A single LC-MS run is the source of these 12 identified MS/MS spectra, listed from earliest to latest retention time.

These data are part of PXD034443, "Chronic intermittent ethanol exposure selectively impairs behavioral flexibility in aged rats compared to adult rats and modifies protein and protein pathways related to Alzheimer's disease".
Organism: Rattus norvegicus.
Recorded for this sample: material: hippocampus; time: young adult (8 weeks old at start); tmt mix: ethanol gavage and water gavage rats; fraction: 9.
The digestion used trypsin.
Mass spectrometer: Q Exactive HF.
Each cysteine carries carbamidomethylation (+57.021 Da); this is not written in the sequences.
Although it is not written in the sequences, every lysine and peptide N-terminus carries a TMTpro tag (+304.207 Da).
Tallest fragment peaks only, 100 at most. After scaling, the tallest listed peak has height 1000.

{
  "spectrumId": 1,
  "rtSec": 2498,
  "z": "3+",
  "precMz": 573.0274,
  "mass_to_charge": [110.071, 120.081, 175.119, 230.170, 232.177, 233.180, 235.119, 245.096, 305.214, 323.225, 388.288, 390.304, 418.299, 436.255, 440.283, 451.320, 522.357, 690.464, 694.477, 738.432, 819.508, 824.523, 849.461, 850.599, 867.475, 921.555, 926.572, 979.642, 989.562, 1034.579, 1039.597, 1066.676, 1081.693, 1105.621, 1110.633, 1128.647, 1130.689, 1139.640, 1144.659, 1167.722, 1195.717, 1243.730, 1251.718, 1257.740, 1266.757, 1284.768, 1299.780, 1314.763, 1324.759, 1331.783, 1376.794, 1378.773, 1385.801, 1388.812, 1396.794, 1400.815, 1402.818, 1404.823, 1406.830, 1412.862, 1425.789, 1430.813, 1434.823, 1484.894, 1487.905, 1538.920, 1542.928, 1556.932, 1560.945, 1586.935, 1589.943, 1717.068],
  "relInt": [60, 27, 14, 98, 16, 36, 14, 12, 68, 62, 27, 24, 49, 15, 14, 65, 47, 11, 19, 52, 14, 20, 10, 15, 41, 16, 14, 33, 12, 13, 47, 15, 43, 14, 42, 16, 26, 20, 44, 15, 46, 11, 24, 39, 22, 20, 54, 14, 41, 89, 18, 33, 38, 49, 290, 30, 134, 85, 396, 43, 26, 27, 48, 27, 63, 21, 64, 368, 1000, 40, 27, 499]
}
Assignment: LKESEAK
ID confidence: fairly high
Fragment ions: 305.214: tag ion, 390.304: a1, 418.299: b1, 451.320: y1, 522.357: y2, 738.432: y4, 849.461: y5-H2O, 850.599: b2, 867.475: y5, 979.642: b3, 1066.676: b4, 1167.722: a5, 1195.717: b5, 1266.757: b6, 1299.780: y6, 1717.068: precursor

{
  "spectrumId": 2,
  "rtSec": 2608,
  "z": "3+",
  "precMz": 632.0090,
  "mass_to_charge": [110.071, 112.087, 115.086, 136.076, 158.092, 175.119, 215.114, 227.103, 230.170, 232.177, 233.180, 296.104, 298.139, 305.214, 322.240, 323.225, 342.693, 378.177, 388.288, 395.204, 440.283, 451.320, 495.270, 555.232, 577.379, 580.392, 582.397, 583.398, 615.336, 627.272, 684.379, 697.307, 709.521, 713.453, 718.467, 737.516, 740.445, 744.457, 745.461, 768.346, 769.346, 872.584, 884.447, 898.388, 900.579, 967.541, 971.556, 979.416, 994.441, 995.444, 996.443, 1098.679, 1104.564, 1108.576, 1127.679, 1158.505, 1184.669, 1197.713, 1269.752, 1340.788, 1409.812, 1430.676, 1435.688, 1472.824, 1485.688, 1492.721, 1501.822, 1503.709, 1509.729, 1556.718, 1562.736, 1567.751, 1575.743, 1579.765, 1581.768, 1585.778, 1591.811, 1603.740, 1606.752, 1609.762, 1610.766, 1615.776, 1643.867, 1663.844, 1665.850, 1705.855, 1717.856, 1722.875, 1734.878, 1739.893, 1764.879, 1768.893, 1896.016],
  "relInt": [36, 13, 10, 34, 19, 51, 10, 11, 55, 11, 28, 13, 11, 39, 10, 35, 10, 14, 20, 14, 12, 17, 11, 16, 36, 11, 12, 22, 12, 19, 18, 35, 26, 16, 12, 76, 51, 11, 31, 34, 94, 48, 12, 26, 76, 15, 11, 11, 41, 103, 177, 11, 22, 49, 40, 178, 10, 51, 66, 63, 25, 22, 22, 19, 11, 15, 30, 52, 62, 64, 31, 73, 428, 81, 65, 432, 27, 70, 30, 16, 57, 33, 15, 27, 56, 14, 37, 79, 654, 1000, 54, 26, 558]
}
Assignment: KYPEAAACYGR
ID confidence: fairly high
Fragment ions: 112.087: R-NH3 immonium, 136.076: Y immonium, 158.092: y1-NH3, 175.119: y1, 215.114: y2-NH3, 305.214: tag ion, 378.177: y3-NH3, 395.204: y3, 555.232: y4, 697.307: y6, 709.521: a1, 737.516: b1, 768.346: y7, 872.584: a2, 900.579: b2, 994.441: y9, 1197.713: b5

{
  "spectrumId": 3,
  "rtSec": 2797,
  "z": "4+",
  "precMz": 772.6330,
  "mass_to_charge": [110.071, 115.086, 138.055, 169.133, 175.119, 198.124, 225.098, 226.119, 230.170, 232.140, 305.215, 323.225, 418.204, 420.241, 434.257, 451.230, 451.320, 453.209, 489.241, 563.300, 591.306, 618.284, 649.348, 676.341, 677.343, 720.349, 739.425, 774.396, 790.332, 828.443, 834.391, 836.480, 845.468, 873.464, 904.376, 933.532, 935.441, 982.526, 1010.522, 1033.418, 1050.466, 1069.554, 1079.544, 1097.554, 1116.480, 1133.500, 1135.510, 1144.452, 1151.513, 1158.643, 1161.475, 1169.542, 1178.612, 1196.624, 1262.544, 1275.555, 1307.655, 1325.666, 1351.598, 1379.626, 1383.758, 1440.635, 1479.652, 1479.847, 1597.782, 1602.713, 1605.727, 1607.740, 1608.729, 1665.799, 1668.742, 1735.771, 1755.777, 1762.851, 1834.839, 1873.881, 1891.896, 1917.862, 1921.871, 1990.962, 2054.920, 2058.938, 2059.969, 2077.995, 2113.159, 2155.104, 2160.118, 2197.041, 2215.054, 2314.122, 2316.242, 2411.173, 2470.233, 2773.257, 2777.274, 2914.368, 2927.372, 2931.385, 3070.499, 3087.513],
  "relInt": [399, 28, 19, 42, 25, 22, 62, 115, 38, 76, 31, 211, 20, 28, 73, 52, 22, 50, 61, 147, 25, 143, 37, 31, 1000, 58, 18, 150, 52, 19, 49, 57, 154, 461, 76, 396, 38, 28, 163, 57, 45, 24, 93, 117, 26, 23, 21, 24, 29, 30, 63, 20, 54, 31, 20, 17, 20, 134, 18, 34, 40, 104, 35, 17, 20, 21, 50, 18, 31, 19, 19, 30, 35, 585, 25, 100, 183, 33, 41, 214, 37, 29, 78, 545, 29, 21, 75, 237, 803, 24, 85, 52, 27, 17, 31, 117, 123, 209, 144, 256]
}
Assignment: DGGGENTDTEAQPQPQPQPPSSNK
ID confidence: fairly high
Fragment ions: 305.215: tag ion, 420.241: b1, 451.320: y1, 591.306: b4, 720.349: b5, 739.425: y4, 834.391: b6, 836.480: y5, 933.532: y6, 935.441: b7, 1010.522: y16-H2O²⁺, 1050.466: b8, 1133.500: b9-H2O, 1151.513: b9, 1158.643: y8, 1262.544: b10-H2O, 1351.598: b11, 1383.758: y10, 1479.652: b12, 3087.513: precursor

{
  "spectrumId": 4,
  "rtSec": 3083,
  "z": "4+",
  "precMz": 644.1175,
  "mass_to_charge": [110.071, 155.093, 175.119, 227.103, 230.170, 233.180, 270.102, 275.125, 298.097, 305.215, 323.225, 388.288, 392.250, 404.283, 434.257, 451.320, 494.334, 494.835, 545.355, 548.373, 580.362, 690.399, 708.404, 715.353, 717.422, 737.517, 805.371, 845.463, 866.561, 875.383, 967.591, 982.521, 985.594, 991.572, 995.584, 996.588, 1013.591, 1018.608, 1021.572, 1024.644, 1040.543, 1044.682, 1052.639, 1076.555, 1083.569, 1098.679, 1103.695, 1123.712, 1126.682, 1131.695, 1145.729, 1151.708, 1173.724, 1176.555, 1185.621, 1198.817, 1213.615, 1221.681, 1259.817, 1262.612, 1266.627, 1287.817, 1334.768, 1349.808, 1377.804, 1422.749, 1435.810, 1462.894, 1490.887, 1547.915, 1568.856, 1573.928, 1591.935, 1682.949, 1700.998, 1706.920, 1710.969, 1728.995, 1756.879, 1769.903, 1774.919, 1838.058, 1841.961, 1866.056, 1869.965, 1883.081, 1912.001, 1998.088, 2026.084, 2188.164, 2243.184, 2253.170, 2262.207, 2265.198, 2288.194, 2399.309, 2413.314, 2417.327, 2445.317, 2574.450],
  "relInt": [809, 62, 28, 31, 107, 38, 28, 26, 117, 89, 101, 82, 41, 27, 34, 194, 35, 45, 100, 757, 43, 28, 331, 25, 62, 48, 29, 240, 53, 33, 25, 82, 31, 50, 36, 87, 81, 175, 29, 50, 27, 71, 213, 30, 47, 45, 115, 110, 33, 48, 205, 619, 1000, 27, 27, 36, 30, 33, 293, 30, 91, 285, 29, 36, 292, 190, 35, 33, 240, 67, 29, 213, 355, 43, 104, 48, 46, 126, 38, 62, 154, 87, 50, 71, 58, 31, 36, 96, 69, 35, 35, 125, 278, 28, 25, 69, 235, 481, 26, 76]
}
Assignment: EKWVPEITHHCPK
ID confidence: high
Fragment ions: 110.071: H immonium, 227.103: internal PE, 270.102: internal HC-CO, 275.125: internal HH, 298.097: internal HC, 305.215: tag ion, 434.257: b1, 451.320: y1, 548.373: y2, 708.404: y3, 715.353: internal PEITHH, 845.463: y4, 866.561: b2, 982.521: y5, 1024.644: a3, 1052.639: b3, 1083.569: y6, 1123.712: a4, 1151.708: b4, 1349.808: a6, 1377.804: b6, 1422.749: y9, 1462.894: a7, 1490.887: b7, 1573.928: b8-H2O, 1591.935: b8, 1700.998: a9, 1710.969: b9-H2O, 1728.995: b9, 1838.058: a10, 1866.056: b10, 1998.088: a11, 2026.084: b11

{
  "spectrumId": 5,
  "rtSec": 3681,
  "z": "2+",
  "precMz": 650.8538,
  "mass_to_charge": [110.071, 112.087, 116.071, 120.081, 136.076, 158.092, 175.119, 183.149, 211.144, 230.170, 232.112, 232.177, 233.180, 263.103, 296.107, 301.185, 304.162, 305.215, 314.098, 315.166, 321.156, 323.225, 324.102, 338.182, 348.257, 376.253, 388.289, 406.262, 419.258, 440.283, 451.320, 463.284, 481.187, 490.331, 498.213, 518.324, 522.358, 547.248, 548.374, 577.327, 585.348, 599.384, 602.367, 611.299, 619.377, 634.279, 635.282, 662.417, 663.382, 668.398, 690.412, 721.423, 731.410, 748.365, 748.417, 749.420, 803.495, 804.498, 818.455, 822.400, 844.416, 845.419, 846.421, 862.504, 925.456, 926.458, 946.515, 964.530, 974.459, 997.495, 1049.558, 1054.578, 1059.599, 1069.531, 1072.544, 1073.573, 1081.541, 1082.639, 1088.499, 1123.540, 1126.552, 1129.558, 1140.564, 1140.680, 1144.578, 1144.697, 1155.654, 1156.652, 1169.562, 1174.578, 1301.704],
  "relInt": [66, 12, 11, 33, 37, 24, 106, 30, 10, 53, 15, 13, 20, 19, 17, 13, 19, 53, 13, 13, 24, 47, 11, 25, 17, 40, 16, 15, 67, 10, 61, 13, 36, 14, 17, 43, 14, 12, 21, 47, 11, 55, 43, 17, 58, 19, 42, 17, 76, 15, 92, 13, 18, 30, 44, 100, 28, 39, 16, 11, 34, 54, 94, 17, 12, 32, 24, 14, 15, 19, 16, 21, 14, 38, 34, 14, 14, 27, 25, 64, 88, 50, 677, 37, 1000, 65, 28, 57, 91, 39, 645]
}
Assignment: ASNLLCYR
ID confidence: fairly high
Fragment ions: 112.087: R-NH3 immonium, 136.076: Y immonium, 158.092: y1-NH3, 175.119: y1, 305.215: tag ion, 321.156: y2-NH3, 338.182: y2, 348.257: a1, 376.253: b1, 463.284: b2, 481.187: y3-NH3, 498.213: y3, 577.327: b3, 611.299: y4, 662.417: a4, 690.412: b4, 803.495: b5, 925.456: y7

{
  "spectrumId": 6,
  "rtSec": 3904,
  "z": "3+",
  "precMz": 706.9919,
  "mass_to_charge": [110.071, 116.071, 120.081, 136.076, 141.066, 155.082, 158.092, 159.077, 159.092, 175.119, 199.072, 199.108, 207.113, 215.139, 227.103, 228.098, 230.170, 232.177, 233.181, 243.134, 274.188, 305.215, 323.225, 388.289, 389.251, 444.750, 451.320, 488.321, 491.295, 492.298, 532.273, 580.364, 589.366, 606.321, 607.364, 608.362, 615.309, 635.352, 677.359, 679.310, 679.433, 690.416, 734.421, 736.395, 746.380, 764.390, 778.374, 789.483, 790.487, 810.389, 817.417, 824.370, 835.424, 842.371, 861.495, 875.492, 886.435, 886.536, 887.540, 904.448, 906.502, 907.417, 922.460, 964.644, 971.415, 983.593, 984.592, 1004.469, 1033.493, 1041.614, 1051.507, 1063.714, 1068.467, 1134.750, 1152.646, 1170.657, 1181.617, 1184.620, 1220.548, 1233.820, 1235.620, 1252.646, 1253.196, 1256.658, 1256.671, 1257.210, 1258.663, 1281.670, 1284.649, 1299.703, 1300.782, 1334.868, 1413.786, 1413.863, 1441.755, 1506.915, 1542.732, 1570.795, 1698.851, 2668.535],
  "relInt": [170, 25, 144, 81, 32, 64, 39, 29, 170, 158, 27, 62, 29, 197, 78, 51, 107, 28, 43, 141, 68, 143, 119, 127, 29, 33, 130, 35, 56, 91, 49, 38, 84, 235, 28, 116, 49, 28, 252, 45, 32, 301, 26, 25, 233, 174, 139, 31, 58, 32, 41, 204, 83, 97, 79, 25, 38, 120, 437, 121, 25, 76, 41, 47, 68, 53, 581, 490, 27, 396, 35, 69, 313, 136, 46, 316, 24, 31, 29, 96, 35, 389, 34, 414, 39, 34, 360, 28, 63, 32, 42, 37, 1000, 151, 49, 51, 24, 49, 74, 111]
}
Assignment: WDASASEPEYM(ox)EEVR
ID confidence: high
Fragment ions: 136.076: Y immonium, 158.092: y1-NH3, 159.092: W immonium, 175.119: y1, 274.188: y2, 305.215: tag ion, 491.295: b1, 532.273: y4, 606.321: b2, 615.309: y5-CH4SO, 677.359: b3, 679.310: y5, 736.395: a4, 746.380: b4-H2O, 764.390: b4, 778.374: y6-CH4SO, 817.417: b5-H2O, 835.424: b5, 842.371: y6, 904.448: b6-H2O, 907.417: y7-CH4SO, 922.460: b6, 971.415: y7, 1004.469: y8-CH4SO, 1033.493: b7-H2O, 1051.507: b7, 1068.467: y8, 1220.548: y10-CH4SO

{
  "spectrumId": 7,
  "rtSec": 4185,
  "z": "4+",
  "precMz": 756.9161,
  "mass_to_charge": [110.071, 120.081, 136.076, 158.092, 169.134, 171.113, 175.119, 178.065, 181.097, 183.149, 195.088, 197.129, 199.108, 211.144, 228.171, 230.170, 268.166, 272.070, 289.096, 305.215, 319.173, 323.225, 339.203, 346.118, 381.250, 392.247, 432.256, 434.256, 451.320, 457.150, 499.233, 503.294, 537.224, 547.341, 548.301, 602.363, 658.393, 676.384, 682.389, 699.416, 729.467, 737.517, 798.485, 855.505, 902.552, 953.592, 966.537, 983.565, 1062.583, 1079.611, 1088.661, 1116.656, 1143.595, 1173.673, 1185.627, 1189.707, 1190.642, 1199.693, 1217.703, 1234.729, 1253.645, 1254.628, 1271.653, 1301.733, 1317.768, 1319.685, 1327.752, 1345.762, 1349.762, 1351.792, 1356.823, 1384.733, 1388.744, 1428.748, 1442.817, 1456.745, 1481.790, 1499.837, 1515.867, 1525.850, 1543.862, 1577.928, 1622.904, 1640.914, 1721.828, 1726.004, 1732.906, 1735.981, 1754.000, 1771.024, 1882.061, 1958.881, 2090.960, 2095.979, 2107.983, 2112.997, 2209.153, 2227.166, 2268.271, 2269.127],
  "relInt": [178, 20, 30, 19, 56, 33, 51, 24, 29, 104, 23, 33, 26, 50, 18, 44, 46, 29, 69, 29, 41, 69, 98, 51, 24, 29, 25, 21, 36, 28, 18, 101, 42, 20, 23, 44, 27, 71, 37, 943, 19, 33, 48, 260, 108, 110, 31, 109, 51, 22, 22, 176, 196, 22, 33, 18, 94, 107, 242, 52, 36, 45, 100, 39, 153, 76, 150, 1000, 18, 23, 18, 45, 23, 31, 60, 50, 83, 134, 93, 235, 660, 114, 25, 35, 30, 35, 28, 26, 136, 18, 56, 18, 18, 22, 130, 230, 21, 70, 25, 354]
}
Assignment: KSEYTQPTPIQCQGVPVALSGR
ID confidence: high
Fragment ions: 136.076: Y immonium, 158.092: y1-NH3, 169.134: internal VP-CO, 171.113: internal VA, 175.119: y1, 181.097: internal PT-H2O, 183.149: internal PI-CO, 197.129: internal VP, 199.108: internal PT, 211.144: internal PI, 268.166: internal PVA, 289.096: internal QC, 305.215: tag ion, 319.173: y3, 339.203: internal PIQ, 346.118: internal CQG, 381.250: internal PVAL, 432.256: y4, 499.233: internal PIQC, 503.294: y5, 602.363: y6, 682.389: y7-NH3, 699.416: y7, 737.517: b1, 798.485: y8, 855.505: y9, 953.592: b3, 966.537: y10-NH3, 983.565: y10, 1088.661: a4, 1116.656: b4, 1143.595: y11, 1189.707: a5, 1199.693: b5-H2O, 1217.703: b5, 1253.645: y12-H2O, 1254.628: y12-NH3, 1271.653: y12, 1317.768: a6, 1327.752: b6-H2O, 1345.762: b6, 1384.733: y13, 1388.744: b20-NH3²⁺, 1442.817: b7, 1481.790: y14, 1515.867: a8, 1525.850: b8-H2O, 1543.862: b8, 1622.904: b9-H2O, 1640.914: b9, 1726.004: a10, 1735.981: b10-H2O, 1754.000: b10, 1882.061: b11, 2209.153: b14-H2O, 2227.166: b14

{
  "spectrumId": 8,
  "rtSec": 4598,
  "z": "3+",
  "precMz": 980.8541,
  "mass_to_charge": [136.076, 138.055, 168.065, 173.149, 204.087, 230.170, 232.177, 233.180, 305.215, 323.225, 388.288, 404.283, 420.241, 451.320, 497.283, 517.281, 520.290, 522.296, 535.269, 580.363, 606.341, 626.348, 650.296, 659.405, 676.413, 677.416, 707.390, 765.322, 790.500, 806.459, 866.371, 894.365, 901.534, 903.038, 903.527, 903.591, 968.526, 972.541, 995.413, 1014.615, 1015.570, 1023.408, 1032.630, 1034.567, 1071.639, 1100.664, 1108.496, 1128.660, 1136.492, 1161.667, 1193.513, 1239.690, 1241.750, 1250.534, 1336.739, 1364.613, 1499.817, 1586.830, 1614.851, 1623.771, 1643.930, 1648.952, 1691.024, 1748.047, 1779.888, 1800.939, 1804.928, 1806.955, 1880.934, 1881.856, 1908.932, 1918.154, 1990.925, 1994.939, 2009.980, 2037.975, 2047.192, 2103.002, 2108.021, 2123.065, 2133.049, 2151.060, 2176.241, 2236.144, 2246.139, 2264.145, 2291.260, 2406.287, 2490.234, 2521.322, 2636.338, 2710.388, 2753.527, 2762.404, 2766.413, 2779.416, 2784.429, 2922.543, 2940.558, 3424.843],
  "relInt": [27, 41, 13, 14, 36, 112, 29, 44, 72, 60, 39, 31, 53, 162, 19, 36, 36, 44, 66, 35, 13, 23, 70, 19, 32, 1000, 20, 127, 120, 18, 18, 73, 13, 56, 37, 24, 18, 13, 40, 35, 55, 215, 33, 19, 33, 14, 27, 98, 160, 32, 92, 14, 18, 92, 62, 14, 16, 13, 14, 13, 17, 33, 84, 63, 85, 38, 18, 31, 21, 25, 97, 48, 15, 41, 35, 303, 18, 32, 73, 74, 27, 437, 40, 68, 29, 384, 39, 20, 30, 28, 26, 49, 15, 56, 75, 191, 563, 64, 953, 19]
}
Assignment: DDDDEEIGGPKEELIPEK
ID confidence: high
Fragment ions: 305.215: tag ion, 420.241: b1, 451.320: y1, 535.269: b2, 580.363: y2, 650.296: b3, 659.405: y3-H2O, 677.416: y3, 765.322: b4, 790.500: y4, 866.371: a5, 894.365: b5, 901.534: internal PKEEL, 903.038: y11²⁺, 903.591: y5, 995.413: a6, 1014.615: y6-H2O, 1023.408: b6, 1032.630: y6, 1108.496: a7, 1136.492: b7, 1161.667: y7, 1193.513: b8, 1250.534: b9, 1691.024: y9, 1748.047: y10, 1779.888: b11, 1880.934: a12, 1908.932: b12, 1918.154: y12, 2009.980: a13, 2037.975: b13, 2047.192: y13, 2123.065: a14, 2133.049: b14-H2O, 2151.060: b14, 2176.241: y14, 2236.144: a15, 2246.139: b15-H2O, 2264.145: b15, 2291.260: y15, 2406.287: y16, 2490.234: b17, 2521.322: y17, 2940.558: precursor

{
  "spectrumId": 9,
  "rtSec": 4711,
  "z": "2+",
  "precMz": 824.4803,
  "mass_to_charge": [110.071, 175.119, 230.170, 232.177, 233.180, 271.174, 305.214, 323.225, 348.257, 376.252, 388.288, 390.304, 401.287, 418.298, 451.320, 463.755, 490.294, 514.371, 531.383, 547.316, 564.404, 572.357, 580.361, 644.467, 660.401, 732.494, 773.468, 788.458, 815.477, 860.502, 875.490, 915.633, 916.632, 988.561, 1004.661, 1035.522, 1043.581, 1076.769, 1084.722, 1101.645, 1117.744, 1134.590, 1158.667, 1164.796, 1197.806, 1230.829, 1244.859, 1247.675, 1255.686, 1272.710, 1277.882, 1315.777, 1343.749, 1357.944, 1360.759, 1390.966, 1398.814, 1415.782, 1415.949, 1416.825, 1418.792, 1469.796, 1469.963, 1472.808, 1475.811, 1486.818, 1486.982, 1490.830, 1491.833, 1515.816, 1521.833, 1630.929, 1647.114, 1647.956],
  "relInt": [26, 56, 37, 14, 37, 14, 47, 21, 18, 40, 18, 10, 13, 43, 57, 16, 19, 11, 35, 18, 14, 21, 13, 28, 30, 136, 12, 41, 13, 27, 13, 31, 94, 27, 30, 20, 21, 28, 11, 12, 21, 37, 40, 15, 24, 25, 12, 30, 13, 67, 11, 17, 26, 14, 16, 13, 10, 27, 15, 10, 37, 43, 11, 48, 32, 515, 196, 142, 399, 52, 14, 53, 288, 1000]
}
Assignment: ANGLQSCVIIIR
ID confidence: fairly high
Fragment ions: 175.119: y1, 271.174: y2-NH3, 305.214: tag ion, 348.257: a1, 376.252: b1, 401.287: y3, 490.294: b2, 514.371: y4, 547.316: b3, 660.401: b4, 773.468: y6, 788.458: b5, 815.477: precursor-H2O²⁺, 860.502: y7, 875.490: b6, 988.561: y8, 1035.522: b7, 1101.645: y9, 1134.590: b8, 1158.667: y10, 1247.675: b9, 1255.686: y11-NH3, 1272.710: y11, 1360.759: b10, 1647.956: precursor

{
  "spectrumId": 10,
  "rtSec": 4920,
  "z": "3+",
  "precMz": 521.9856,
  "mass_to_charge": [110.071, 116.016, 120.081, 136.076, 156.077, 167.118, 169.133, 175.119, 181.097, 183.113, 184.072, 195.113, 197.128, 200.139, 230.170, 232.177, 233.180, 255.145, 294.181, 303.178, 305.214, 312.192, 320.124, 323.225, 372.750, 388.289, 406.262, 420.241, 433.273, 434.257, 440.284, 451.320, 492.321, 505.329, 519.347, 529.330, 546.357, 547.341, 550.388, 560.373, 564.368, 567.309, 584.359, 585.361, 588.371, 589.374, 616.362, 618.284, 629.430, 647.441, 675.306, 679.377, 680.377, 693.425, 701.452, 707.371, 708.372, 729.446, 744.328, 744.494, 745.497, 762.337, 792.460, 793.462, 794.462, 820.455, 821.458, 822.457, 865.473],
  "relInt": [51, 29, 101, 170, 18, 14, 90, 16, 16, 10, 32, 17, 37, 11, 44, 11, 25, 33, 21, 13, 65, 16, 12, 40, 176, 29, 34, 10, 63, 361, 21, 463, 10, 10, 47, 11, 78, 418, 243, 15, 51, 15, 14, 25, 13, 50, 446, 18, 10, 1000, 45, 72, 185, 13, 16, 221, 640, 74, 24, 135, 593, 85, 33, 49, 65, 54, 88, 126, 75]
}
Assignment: ELCLPPVK
ID confidence: high
Fragment ions: 167.118: internal PP-CO, 169.133: internal PV-CO, 195.113: internal PP, 197.128: internal PV, 294.181: internal PPV, 305.214: tag ion, 372.750: y4²⁺, 406.262: a1, 434.257: b1, 451.320: y1, 519.347: a2, 529.330: b2-H2O, 547.341: b2, 550.388: y2, 629.430: y3-H2O, 647.441: y3, 679.377: a3, 707.371: b3, 744.494: y4, 792.460: a4, 820.455: b4

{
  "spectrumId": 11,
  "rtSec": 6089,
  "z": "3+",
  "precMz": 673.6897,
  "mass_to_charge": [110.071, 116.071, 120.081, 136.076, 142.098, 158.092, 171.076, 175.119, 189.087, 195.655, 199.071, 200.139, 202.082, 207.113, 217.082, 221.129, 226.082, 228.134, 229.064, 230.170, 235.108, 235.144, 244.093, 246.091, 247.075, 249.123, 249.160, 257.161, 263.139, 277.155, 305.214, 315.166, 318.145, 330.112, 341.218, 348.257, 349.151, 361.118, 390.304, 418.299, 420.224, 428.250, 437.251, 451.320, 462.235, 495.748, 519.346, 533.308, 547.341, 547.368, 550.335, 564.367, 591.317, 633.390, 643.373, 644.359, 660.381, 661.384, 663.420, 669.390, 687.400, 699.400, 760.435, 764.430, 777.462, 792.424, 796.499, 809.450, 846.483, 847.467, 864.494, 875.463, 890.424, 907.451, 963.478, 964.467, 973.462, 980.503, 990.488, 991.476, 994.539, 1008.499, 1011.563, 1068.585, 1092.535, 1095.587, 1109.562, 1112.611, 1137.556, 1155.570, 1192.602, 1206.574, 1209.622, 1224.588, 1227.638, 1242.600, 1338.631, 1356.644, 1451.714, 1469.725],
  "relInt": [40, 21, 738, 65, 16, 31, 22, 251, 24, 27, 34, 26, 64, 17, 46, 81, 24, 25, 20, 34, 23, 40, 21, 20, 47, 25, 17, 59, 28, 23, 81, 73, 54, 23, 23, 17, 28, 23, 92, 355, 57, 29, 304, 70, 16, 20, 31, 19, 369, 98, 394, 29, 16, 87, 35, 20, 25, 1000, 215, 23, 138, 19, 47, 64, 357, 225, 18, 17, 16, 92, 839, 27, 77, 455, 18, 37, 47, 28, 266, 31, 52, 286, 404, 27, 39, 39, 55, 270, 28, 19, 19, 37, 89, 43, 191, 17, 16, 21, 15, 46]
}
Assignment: IENMDTFSNLLYVR
ID confidence: high
Fragment ions: 120.081: F immonium, 136.076: Y immonium, 158.092: y1-NH3, 175.119: y1, 189.087: internal DT-CO, 199.071: internal DT-H2O, 200.139: internal NL-CO, 202.082: internal SN, 207.113: internal FS-CO, 217.082: internal DT, 221.129: internal TF-CO, 226.082: internal EN-H2O, 228.134: internal NL, 235.108: internal FS, 235.144: internal YV-CO, 244.093: internal EN, 246.091: internal NM, 247.075: internal MD, 249.123: internal TF, 249.160: internal LY-CO, 257.161: y2-NH3, 263.139: internal YV, 277.155: internal LY, 305.214: tag ion, 315.166: internal SNL, 341.218: internal NLL, 349.151: internal FSN, 361.118: internal NMD, 390.304: a1, 418.299: b1, 420.224: y3-NH3, 428.250: internal SNLL, 437.251: y3, 462.235: internal FSNL, 519.346: a2, 533.308: y4-NH3, 547.341: b2, 550.335: y4, 633.390: a3, 643.373: b3-H2O, 644.359: b3-NH3, 661.384: b3, 663.420: y5, 760.435: y6-NH3, 764.430: a4, 777.462: y6, 792.424: b4, 846.483: y7-H2O, 847.467: y7-NH3, 864.494: y7, 890.424: b5-NH3, 907.451: b5, 980.503: a6, 990.488: b6-H2O, 991.476: b6-NH3, 994.539: y8-NH3, 1008.499: b6, 1011.563: y8, 1095.587: y9-NH3, 1112.611: y9, 1137.556: b7-H2O, 1155.570: b7, 1209.622: y10-H2O, 1224.588: b8-H2O, 1227.638: y10, 1242.600: b8, 1338.631: b9-H2O, 1356.644: b9, 1451.714: b10-H2O, 1469.725: b10

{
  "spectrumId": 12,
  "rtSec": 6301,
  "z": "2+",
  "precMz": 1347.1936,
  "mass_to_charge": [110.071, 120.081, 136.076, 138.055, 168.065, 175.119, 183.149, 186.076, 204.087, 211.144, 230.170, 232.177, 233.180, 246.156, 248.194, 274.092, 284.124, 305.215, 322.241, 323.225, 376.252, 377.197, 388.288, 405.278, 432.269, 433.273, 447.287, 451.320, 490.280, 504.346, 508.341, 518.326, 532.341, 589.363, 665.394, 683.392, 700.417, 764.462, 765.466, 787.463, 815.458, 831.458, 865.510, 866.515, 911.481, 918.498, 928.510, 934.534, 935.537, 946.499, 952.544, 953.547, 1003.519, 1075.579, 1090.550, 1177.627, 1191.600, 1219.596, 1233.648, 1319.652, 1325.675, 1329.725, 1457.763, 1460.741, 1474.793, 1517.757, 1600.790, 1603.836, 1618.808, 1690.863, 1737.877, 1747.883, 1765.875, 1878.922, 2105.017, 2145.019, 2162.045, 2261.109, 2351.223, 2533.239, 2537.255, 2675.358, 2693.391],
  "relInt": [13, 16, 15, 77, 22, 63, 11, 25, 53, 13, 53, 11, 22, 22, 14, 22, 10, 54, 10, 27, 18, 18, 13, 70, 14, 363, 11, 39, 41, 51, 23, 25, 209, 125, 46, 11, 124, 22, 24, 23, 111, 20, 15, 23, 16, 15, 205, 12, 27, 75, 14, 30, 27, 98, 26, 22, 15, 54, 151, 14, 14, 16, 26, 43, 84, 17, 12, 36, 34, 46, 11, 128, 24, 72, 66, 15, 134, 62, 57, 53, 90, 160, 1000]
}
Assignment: QVGPEMGSEQLGTFPMPILMAR
ID confidence: high
Fragment ions: 120.081: F immonium, 175.119: y1, 183.149: internal PI-CO, 211.144: internal PI, 246.156: y2, 284.124: internal GPE, 305.215: tag ion, 377.197: y3, 405.278: a1, 433.273: b1, 490.280: y4, 504.346: a2, 532.341: b2, 589.363: b3, 683.392: y6-NH3, 700.417: y6, 787.463: a5, 815.458: b5, 831.458: y7, 911.481: y8-NH3, 918.498: a6, 928.510: y8, 946.499: b6, 1003.519: b7, 1075.579: y9, 1090.550: b8, 1191.600: a9, 1219.596: b9, 1233.648: y11, 1457.763: y13-NH3, 1460.741: b11, 1474.793: y13, 1517.757: b12, 1600.790: b13-H2O, 1603.836: y14, 1618.808: b13, 1690.863: y15, 1737.877: a14, 1747.883: y16, 1765.875: b14, 1878.922: y17, 2105.017: y19, 2145.019: y20-NH3, 2162.045: y20, 2261.109: y21, 2693.391: precursor